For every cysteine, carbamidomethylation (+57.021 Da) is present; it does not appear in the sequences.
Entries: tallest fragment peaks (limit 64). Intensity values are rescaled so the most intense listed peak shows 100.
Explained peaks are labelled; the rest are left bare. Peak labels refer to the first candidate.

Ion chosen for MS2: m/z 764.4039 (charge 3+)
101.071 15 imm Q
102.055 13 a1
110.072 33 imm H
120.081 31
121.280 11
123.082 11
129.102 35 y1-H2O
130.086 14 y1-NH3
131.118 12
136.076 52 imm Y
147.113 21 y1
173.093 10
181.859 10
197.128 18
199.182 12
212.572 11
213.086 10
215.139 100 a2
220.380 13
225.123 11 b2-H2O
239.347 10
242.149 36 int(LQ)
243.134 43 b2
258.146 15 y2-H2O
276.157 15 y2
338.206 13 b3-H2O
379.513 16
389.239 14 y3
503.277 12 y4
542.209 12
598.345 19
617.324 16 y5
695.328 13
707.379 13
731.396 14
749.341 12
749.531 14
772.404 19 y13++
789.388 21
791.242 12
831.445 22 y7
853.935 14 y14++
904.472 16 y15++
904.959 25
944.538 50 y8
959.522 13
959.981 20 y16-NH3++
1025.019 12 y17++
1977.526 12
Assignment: EILQTYGYEHILTLNNLEK 99%
Formula: C104H163N25O33
Monoisotopic mass: 2290.1845 Da
Explained intensity: 63%
Backbone bonds with an ion: 11 of 18
Neutral mass: 2290.190 Da

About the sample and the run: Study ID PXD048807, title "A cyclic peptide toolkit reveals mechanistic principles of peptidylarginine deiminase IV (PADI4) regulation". Sample source (organism): Mus musculus. The sample: strain: E14 mouse embryonic stem cells; material: cell lysate; genotype: stable expression of human PADI4; extract: cyclic peptide pull-down. Protein cleavage by trypsin. Spectra were recorded on Q Exactive using HCD fragmentation.